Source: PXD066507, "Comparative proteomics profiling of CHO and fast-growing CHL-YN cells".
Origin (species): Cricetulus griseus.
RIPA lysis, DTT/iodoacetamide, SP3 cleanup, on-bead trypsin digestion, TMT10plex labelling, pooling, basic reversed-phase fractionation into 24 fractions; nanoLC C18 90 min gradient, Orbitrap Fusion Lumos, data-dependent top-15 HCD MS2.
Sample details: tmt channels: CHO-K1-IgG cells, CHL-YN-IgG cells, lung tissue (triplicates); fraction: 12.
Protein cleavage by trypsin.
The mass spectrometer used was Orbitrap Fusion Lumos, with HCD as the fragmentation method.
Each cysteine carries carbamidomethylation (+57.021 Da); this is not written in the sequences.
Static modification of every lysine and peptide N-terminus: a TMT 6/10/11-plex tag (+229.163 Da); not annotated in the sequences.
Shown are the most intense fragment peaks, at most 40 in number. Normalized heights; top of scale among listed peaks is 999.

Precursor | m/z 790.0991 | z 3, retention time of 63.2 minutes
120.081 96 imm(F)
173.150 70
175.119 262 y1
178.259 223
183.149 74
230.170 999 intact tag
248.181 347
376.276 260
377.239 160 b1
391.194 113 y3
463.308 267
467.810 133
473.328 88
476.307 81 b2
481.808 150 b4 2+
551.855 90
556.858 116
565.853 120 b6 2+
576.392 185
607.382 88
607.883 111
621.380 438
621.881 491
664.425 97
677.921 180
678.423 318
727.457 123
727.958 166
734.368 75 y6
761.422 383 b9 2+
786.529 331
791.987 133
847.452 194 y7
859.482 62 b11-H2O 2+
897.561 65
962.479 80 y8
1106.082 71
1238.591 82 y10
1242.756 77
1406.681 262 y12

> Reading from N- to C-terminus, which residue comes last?
It is arginine (R).

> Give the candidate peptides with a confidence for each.
FVKEPAFEDITLESER
Match probability: 99%

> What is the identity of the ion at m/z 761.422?
What appears at m/z 761.422 is b9 2+, namely the first 9 residues (FVKEPAFED), charge 2+.

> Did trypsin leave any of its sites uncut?
1 altogether: after K3.

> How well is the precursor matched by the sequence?
The calculated value is m/z 790.0982, and the resulting error is +1.1 ppm.